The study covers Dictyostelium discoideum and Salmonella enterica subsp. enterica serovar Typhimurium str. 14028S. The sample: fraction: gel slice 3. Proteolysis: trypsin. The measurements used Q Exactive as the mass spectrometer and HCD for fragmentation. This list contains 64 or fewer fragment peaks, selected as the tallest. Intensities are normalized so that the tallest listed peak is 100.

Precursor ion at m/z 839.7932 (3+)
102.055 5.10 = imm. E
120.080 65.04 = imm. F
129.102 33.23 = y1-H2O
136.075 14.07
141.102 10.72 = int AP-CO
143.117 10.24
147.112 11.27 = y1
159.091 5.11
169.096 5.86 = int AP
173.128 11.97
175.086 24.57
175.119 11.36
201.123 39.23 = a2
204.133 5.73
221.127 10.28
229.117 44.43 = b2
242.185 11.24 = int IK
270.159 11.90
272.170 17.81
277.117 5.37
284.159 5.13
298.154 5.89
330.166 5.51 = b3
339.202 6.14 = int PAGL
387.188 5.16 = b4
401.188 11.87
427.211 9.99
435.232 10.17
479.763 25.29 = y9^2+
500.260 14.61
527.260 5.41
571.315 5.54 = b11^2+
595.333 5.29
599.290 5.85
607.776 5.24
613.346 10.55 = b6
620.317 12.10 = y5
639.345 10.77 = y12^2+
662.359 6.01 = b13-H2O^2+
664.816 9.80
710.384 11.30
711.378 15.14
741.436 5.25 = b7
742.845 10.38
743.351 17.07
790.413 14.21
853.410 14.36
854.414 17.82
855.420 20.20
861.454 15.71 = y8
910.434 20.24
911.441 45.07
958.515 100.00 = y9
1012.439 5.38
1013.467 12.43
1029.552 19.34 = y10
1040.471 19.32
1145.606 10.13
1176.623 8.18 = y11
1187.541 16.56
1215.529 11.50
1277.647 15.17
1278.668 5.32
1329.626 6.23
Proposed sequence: VETGIIKPGM[+15.9949]VVTFAPAGLSTE[+57.0215]VK [70%]